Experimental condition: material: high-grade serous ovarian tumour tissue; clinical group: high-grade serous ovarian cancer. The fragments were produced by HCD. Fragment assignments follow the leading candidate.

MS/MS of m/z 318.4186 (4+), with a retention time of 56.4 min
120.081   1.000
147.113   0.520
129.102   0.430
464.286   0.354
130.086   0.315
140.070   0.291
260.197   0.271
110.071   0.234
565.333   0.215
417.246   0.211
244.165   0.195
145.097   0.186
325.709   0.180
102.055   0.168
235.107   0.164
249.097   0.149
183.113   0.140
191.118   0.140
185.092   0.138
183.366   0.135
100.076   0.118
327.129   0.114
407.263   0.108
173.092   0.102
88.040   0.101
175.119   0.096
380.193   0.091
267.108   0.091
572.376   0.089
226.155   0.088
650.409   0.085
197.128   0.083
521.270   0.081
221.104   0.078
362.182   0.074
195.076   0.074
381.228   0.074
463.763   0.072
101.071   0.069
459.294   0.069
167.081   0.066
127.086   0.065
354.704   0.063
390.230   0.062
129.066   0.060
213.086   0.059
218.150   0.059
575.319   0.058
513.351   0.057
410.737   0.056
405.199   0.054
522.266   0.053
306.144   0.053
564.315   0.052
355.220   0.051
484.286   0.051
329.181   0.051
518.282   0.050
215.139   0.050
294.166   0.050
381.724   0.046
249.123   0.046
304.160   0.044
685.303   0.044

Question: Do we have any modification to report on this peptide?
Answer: None to report.

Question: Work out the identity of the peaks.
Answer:
147.113: y1+
244.165: y2+
513.351: y4+
650.409: y5+
325.709: y5++
390.230: y6++
463.763: y7++
129.102: y1-H2O+
130.086: y1-NH3+
226.155: y2-H2O+
381.228: y6-H2O++
213.086: b2-NH3+
327.129: b3-H2O+
101.071: a1+
88.040: immonium D
102.055: immonium E
110.071: immonium H
120.081: immonium F

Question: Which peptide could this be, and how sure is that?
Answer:
  QTDFEHRIPK | 99%

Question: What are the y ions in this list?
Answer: y1, y2, y4, y5, y6 and y7.

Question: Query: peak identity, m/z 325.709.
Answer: The annotation at m/z 325.709 is y5++, which stands for the last 5 residues (HRIPK), charge 2+.